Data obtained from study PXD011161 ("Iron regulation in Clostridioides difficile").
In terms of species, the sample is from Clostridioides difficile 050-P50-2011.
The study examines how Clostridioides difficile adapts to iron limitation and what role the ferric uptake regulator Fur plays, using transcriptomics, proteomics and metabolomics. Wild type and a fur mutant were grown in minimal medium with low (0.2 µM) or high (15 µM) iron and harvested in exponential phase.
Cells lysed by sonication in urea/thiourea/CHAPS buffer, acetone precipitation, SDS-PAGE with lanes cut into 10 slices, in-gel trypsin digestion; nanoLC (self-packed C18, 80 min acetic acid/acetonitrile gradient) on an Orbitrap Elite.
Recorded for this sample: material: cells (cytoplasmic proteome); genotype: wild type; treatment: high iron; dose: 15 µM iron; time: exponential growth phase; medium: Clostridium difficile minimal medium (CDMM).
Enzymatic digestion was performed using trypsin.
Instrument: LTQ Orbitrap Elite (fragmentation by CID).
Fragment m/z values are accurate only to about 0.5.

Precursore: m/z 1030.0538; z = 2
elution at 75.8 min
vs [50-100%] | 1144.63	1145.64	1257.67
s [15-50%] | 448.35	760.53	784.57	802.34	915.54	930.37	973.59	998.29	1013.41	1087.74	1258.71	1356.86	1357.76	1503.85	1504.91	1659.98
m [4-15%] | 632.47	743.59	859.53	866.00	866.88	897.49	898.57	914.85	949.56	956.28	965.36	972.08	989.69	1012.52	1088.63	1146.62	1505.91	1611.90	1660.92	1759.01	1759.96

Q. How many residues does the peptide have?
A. 21 residues in total.

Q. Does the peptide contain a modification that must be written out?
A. Yes, oxidation on M8.

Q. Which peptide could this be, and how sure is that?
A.
1. SLGAAGVM[Oxidation]VIGNNVQAIFGPK (99%)

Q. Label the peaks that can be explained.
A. y4 = 448.35; y6 = 632.47; y7-NH3 = 743.59; y7 = 760.53; b9-H2O = 784.57; b9 or y15²⁺ = 802.34; y8 = 859.53; y17²⁺ = 866.00; b10-H2O = 897.49; b10-H2O isotope = 898.57; b10 = 915.54; y19²⁺ = 930.37; y9 = 973.59; y10 = 1087.74; y10 isotope = 1088.63; y11 = 1144.63; y11 isotope = 1145.64; y12 = 1257.67; y12 isotope = 1258.71; y13 = 1356.86; y13 isotope = 1357.76; y14 = 1503.85; y14 isotope = 1504.91; b17 = 1611.90; y16 = 1659.98; y16 isotope = 1660.92; b18 = 1759.01; b18 isotope = 1759.96

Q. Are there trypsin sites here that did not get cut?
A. There are none.